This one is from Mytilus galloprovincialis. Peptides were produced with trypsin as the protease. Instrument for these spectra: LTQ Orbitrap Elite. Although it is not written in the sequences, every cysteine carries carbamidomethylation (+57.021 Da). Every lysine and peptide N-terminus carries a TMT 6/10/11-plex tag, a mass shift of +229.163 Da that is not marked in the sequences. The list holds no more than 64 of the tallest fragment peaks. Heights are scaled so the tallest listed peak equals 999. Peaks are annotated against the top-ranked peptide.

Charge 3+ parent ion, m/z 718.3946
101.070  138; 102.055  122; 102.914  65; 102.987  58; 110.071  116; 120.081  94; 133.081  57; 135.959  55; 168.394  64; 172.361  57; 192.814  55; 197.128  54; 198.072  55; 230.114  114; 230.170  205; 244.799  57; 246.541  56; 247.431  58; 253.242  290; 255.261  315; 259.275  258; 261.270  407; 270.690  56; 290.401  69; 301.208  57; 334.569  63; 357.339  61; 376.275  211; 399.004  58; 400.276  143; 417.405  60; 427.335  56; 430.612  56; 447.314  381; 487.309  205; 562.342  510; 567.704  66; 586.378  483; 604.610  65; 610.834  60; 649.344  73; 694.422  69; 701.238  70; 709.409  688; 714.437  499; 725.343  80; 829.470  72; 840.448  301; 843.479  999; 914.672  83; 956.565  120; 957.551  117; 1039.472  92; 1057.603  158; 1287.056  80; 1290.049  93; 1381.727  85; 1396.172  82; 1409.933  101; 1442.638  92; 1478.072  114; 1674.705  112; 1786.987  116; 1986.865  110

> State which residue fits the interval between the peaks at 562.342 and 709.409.
That is a gap of 147.067, so it matches phenylalanine (F) (residue mass 147.068).

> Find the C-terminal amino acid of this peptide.
Lysine (K)

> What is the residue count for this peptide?
Residues: 15.

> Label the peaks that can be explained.
m/z 376.275: y1 +K
m/z 447.314: y2 +A
m/z 562.342: y3 +D
m/z 709.409: y4 +F
m/z 840.448: y5 +M
m/z 301.208: b1 +A
m/z 400.276: b2 +V
m/z 487.309: b3 +S
m/z 586.378: b4 +V
m/z 714.437: b5 +Q
m/z 843.479: b6 +E
m/z 956.565: b7 +L
m/z 1057.603: b8 +T
m/z 230.114: internal-TQ
m/z 101.070: imm. Q
m/z 102.055: imm. E
m/z 120.081: imm. F
m/z 230.170: whole tag

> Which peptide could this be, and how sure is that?
AVSVQELTQQMFDAK (99%)

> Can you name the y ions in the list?
y1, y2, y3, y4 and y5.

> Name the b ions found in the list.
b1, b2, b3, b4, b5, b6, b7 and b8.